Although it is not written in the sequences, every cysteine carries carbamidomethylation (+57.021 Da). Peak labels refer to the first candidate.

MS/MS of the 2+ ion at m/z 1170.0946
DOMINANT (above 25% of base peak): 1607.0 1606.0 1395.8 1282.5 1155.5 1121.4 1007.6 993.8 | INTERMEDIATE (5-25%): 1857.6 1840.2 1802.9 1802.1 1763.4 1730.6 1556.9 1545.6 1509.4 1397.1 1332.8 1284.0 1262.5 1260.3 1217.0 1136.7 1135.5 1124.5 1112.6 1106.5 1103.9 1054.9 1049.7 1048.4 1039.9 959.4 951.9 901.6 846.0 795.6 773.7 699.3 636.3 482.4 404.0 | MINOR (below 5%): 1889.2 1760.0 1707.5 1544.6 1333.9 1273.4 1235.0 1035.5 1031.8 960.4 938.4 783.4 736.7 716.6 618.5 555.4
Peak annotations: 993.8 [y(9)] | 1121.4 [y(10) +Q] | 699.3 [y(12)²⁺ +QM(ox)] | 1509.4 [y(13) +I] | 1106.5 [y(19)²⁺] | 404.0 [b(4)] | 1857.6 [b(17)] | 959.4 [y(17)-H2O²⁺]
Match: AGFQMPTPIQM(ox)QAIPVMLHGR, probability 80%; else AGFQM(ox)PTPIQMQAIPVMLHGR, probability 5%; else AGFQMPTP(ox)IQMQAIPVMLHGR, probability 5%
The fragments leave the site open.
Source protein: Probable ATP-dependent RNA helicase DDX52 (DDX52, Q9Y2R4) | Observed mass: 2338.175 Da

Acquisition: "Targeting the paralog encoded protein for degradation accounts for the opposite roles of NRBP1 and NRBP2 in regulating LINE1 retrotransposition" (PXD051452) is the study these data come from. Sampled organism(s): Homo sapiens. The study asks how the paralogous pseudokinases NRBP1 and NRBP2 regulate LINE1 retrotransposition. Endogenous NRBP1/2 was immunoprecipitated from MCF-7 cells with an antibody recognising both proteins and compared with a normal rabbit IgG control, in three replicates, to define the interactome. The sample: strain: MCF-7; material: cells; extract: immunoprecipitate, in-gel trypsin digest. The peptides result from digestion with trypsin. Fragment masses are of low resolution, good to about 0.5 m/z.